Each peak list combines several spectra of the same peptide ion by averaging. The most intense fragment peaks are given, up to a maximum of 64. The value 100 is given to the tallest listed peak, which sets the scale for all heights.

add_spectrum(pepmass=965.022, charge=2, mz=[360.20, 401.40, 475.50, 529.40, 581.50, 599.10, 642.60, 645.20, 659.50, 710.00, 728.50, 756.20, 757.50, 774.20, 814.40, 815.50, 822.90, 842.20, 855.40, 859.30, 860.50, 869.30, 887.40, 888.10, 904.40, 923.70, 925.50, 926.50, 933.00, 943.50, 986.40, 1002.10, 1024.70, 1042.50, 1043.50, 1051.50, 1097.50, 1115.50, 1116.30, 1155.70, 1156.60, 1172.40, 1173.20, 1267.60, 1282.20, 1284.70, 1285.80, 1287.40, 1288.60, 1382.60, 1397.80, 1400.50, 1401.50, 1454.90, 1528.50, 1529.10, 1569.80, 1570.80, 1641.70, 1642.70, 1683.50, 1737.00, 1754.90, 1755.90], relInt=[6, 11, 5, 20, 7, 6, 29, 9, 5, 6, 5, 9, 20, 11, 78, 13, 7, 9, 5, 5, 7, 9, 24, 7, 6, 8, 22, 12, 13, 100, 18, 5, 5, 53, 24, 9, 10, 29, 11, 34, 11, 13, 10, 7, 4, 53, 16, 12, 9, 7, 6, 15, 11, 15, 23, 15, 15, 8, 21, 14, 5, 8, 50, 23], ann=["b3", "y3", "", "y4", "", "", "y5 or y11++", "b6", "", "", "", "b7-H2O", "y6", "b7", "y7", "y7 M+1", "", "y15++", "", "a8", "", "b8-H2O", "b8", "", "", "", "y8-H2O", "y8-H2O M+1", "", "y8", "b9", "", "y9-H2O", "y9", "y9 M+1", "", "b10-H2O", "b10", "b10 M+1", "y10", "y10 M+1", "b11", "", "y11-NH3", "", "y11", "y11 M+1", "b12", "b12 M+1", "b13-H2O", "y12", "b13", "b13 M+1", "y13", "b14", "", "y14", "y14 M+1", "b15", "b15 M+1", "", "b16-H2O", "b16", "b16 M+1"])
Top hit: M(ox)VLDGIELVEGDLQIIR
Confidence in the match: 99%
Modified residues: oxidation on M1
Formula: C84H145N21O28S
Calculated mass: 1928.0289 Da
Share of listed intensity explained: 87%
Backbone bonds with an ion: 15 of 16
Protein's organism: Schizosaccharomyces pombe
Residues the ladder does not order: M1-V2

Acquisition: Sample: Schizosaccharomyces pombe. The peptide ions were fragmented by CID. Fragment masses are of low resolution, good to about 0.5 m/z.